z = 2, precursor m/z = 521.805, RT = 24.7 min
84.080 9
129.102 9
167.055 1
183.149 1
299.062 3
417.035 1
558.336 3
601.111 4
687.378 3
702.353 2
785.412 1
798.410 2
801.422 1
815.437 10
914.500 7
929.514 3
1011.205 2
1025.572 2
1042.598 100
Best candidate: KVQEGVRNI
Match probability: 99%
Alternative assignments: -
PTMs: none; Monoisotopic mass: 1041.5931 Da; Explained intensity: 82%; Cleavages seen: 4 of 8; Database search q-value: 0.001; Protein's organism: Homo sapiens; Residues whose order the peaks leave open: G5-I9
Peak identities: Imm-K-NH3 at 84.080 | y5 at 558.336 | y6 at 687.378 | y7-NH3 at 798.410 | y7 at 815.437 | y8 at 914.500 | precursor at 1042.598

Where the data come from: Species sampled: Homo sapiens. HLA-I complexes from SK-N-MC/HLA-A*02:01 cells were immunoprecipitated (bb7.2 then w6/32) and acid-eluted. Peptides were fractionated on monolithic C18 RP-HPLC into pools, then analysed label-free on an Orbitrap Fusion. Sample details: run type: fraction series; strain: SK-N-MC expressing HLA-A*02:01; material: cells; health: Ewing sarcoma; treatment: untreated; extract: HLA class I peptides (bb7.2 immunoprecipitation); fraction: 2. The peptides were not produced by a protease digestion step. Instrument used: Orbitrap Fusion.